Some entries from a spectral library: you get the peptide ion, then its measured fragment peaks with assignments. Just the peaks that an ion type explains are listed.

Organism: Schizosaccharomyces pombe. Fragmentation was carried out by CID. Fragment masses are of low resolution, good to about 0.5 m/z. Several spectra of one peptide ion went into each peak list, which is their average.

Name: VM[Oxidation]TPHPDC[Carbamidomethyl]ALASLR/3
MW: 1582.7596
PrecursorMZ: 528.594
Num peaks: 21
247.10 8 b2+
348.20 6 b3+
358.30 7 y3-NH3+
375.30 11 y3+
388.70 8 b7-H2O++
398.10 7 b7++
501.80 100 y9++
504.30 11 b9-H2O++
513.20 10 b9++
522.70 9 p-H2O+++
559.30 15 y5+
564.30 14 b5-H2O+
570.50 71 y10++
582.40 15 b5+
618.80 17 y11++
630.50 9 y6+
649.10 7 b12++
669.50 87 y12++
743.30 33 y13++
790.50 11 y7+
1002.50 10 y9+
Assignment confidence: 99%

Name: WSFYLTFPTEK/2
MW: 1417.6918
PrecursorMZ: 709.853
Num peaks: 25
274.20 13 b2+
403.10 32 b3-H2O+
456.20 21 y4-H2O+
474.30 82 y4+
475.20 15 y4+ isotope
556.20 14 a4+
566.20 10 b4-H2O+
584.20 18 b4+
621.40 100 y5+
622.30 18 y5+ isotope
697.40 49 b5+
700.80 63 p-H2O++
722.30 60 y6+
723.40 17 y6+ isotope
780.30 42 b6-H2O+
798.40 33 b6+
799.30 17 b6+ isotope
835.60 83 y7+
836.50 27 y7+ isotope
945.30 16 b7+
998.40 69 y8+
999.60 23 y8+ isotope
1145.50 68 y9+
1146.50 24 y9+ isotope
1232.50 16 y10+
Assignment confidence: 99%

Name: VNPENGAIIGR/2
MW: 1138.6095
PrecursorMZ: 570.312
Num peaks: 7
345.20 3 y3+
458.20 5 y4+
463.80 100 y9++
561.20 26 p-H2O++
665.20 2 b7-NH3+
926.40 38 y9+
927.40 6 y9+ isotope
Assignment confidence: 99%